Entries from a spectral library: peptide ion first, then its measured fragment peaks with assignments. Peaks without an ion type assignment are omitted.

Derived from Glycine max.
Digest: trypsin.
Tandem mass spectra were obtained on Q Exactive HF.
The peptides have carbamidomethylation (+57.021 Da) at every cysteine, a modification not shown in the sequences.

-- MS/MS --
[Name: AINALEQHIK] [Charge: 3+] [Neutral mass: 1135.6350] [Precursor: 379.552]
# Product m/z;intensity;assignment
767.437;5;y6
654.355;8;y5
508.252;4;int. LEQH
397.258;4;y3
395.167;4;int. EQH
299.174;4;b3
260.196;6;y2
251.150;5;int. HI
186.087;11;int. NA
185.128;8;b2
158.092;20;int. NA-28
157.133;51;a2
147.113;15;y1
130.086;11;y1-17
129.102;10;y1-18
110.071;35;imm. H
102.055;7;imm. E
87.056;6;imm. N
86.097;100;imm. L/I
84.081;13;imm. K-17
84.045;6;imm. E-18
Estimated probability: 0.99

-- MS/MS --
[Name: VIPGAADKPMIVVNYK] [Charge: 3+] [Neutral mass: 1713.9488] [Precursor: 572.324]
# Product m/z;intensity;assignment
963.532;61;y8
866.478;16;y7
751.905;12;y14(2+)
735.441;22;y6
703.377;22;y13(2+)
622.355;36;y5
523.287;30;y4
501.606;15;y14(3+)
441.254;13;int. PMIV
424.218;33;y3
412.181;46;int. PGAAD
407.191;10;y3-17
342.184;16;int. PMI
315.130;12;int. GAAD
313.188;8;int. VVN
310.176;35;y2
297.155;27;int. PGAA
244.129;19;int. DK
229.100;17;int. PM
226.118;59;int. PGA
213.159;22;b2
201.105;12;int. PM-28
185.165;100;a2
155.081;44;int. PG
147.113;27;y1
136.076;35;imm. Y
130.086;18;y1-17
129.102;76;y1-18
127.087;11;int. PG-28
Estimated probability: 0.99

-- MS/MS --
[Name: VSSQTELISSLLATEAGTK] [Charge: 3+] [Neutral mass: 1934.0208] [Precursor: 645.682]
# Product m/z;intensity;assignment
1077.579;20;y11
990.547;8;y10
903.514;11;y9
858.462;13;b8
790.429;75;y8
772.420;11;y8-18
745.372;37;b7
727.362;15;b7-18
677.346;100;y7
659.332;16;y7-18
632.286;18;b6
606.308;60;y6
588.297;8;y6-18
505.263;16;y5
376.219;44;y4
344.182;9;int. TEL
305.182;24;y3
302.135;8;int. ATE
284.123;8;int. ATE-18
248.160;10;y2
231.098;13;int. TE
213.086;8;int. TE-18
201.123;13;int. IS
187.107;12;b2
185.128;10;int. LA
173.129;15;int. IS-28
157.133;11;int. LA-28
147.113;17;y1
Estimated probability: 0.99